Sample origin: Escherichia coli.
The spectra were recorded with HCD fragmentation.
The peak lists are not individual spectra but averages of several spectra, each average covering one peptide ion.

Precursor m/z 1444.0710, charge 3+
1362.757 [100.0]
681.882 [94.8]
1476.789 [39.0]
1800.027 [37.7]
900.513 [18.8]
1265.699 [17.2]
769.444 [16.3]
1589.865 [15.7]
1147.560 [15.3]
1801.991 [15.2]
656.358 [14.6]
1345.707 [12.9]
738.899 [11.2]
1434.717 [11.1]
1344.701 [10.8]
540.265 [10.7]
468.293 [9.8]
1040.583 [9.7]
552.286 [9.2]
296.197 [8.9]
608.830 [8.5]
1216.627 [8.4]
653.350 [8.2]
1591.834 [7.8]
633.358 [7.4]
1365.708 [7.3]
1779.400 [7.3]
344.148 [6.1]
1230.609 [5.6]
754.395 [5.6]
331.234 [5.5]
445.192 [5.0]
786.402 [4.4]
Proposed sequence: LTVEDLTGGN[+0.9840]FTITN[+0.9840]GGVFGSLM[+15.9949]STPIINPPQSAILGMHAIK [probable, 90%]
Calculated monoisotopic mass: 4329.1913 Da
Explained intensity: 82%
Source protein: Dihydrolipoyllysine-residue succinyltransferase component of 2-oxoglutarate dehydrogenase complex (sucB, P0AFG6)
Taxon: Escherichia coli
Order not fixed by the main ion series: L1-F11, T12-T25, P26-I27, P31-Q32, S33-I35, G37-M38, A40-K42
Labelled peaks: 296.20 b3-H2O; 331.23 y3; 344.15 int. VED; 445.19 int. TVED; 468.29 y4; 540.27 b5-H2O; 633.36 y12++; 653.35 b6-H2O; 656.36 y6; 681.88 y13++; 738.90 y14++; 754.40 b7-H2O; 769.44 y7; 900.51 y17++; 1040.58 y10; 1265.70 y12; 1345.71 y13-NH3; 1362.76 y13; 1476.79 y14; 1589.87 y15; 1591.83 y31++; 1800.03 y17